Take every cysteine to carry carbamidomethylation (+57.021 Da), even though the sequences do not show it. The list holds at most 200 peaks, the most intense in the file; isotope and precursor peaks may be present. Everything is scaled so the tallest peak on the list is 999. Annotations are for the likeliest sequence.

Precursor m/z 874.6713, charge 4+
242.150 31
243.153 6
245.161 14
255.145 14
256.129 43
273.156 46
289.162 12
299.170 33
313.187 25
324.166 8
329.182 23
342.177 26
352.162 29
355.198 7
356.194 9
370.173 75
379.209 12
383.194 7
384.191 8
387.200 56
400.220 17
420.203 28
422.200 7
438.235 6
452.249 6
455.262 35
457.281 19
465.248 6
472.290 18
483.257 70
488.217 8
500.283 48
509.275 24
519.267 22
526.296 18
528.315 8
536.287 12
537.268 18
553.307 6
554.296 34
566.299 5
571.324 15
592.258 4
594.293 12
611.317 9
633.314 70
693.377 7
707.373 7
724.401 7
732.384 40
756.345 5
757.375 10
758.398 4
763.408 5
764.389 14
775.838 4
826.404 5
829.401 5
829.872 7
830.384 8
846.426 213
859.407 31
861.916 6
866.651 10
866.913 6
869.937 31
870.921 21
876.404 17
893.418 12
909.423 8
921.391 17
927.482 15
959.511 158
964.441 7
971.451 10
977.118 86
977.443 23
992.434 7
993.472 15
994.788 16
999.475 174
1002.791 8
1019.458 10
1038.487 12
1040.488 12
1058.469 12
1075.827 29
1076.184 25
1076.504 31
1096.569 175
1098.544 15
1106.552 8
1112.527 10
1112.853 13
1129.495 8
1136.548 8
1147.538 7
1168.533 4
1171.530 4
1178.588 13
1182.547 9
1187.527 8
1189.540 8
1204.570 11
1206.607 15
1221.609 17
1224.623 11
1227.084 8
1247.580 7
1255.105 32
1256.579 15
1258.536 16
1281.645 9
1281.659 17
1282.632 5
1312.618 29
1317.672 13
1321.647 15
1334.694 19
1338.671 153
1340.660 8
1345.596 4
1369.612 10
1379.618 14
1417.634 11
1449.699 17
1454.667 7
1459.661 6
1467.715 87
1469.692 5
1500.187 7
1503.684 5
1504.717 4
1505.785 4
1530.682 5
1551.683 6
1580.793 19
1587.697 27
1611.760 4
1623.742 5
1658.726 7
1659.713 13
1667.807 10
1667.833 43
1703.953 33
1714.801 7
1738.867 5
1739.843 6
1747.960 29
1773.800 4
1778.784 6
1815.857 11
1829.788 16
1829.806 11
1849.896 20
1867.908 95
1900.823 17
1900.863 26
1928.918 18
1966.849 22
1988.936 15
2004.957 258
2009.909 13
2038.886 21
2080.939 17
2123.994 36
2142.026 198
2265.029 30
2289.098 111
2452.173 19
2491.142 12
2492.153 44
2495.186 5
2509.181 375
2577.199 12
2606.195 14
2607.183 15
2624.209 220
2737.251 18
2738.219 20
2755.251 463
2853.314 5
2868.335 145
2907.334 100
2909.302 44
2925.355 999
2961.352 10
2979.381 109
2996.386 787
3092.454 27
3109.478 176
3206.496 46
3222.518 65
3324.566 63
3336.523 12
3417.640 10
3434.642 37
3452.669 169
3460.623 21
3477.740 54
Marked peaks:
289.16	y2
420.20	y3
519.27	y4
633.31	y5
732.38	y6
846.43	y7
959.51	y8
1096.57	y9
1224.62	y10
1281.66	y11
1338.67	y12
1467.72	y13
1580.79	y14
1667.83	y15
1738.87	y16
869.94	y16^2
1867.91	y17
2004.96	y18
2142.03	y19
2289.10	y20
2452.17	y21
2509.18	y22
1255.11	y22^2
2624.21	y23
1312.62	y23^2
2755.25	y24
2868.34	y25
2925.36	y26
2996.39	y27
999.48	y27^3
3109.48	y28
3324.57	y30
273.16	b2
387.20	b3
500.28	b4
571.32	b5
829.40	y7-NH3
1321.65	y12-NH3
1449.70	y13-H2O
1849.90	y17-H2O
2492.15	y22-NH3
2606.20	y23-H2O
2737.25	y24-H2O
2738.22	y24-NH3
1369.61	y24-NH3^2
2907.33	y26-H2O
1454.67	y26-NH3^2
2979.38	y27-NH3
3092.45	y28-NH3
3206.50	y29-NH3
255.15	b2-H2O
256.13	b2-NH3
370.17	b3-NH3
483.26	b4-NH3
553.31	b5-H2O
554.30	b5-NH3
611.32	b6-NH3
724.40	b7-NH3
245.16	a2
472.29	a4
242.15	internal LAG
299.17	internal NLA
313.19	internal VNV
329.18	internal TNL
356.19	internal NLAG
379.21	internal QHL
400.22	internal TNLA
243.15	internal LAG M+1
2607.18	y23-H2O M+1
Assignment: [Carbamyl]-KTNLAGLMDGYFHHEASIEGGQHLNVNVMNR, tentative, 55% or K[Carbamyl]TNLAGLMDGYFHHEASIEGGQHLNVNVMNR, speculative, 35%
The peaks do not settle the modification site.

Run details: The sample analysed here came from Enterobacter cloacae. The sample: strain: ATCC 23355; material: cell lysate; extract: streptavidin enrichment of click-labelled proteins. The protease here was trypsin. Recorded on Q Exactive Plus. These are deconvoluted peaks, so an ion of higher charge, the precursor included, can appear at its 1+ m/z.